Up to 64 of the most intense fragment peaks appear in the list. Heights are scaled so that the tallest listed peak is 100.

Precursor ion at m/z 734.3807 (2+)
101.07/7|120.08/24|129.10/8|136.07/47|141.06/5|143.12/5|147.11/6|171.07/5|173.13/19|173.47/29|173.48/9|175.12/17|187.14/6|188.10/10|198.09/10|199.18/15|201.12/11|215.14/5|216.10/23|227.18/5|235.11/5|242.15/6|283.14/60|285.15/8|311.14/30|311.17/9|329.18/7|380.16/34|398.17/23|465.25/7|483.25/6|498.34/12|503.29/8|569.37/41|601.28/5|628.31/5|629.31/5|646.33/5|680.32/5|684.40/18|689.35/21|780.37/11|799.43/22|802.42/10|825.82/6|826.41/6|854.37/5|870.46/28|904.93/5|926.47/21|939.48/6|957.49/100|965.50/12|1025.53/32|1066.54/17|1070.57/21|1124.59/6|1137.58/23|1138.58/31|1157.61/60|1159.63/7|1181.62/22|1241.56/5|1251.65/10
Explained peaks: 175.12 = y1 +R, 498.34 = y4 +PII, 569.37 = y5 +A, 684.40 = y6 +D, 799.43 = y7 +D, 870.46 = y8 +A, 957.49 = y9 +S, 1070.57 = y10 +I, 1157.61 = y11 +S, 311.14 = b2 +YF, 398.17 = b3 +S, 939.48 = y9-H2O, 380.16 = b3-H2O, 283.14 = a2, 173.13 = int SI-CO, 199.18 = int II-CO, 201.12 = int SI, 227.18 = int II, 235.11 = int FS, 120.08 = immonium F, 136.07 = immonium Y
Peptide: YFSISADDAPIIR (confidence 99%)
PTMs: none | Molecular formula: C67H102N16O21 | Precursor error: +4.3 ppm | Intensity explained: 57% | Protein match: Protein disulfide-isomerase (H4Q32_005533, A0ABQ8N100) | Position in protein: 348-360 | Species: Labeo rohita | Observed mass: 1466.747 Da

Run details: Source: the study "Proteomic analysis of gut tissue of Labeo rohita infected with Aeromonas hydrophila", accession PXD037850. Derived from Labeo rohita. Conditions of this sample: material: intestine tissue; treatment: vehicle (PBS injection); time: 48 hours post infection. For digestion, trypsin was used. Peptides were fragmented with HCD and the spectra were recorded on Orbitrap Fusion.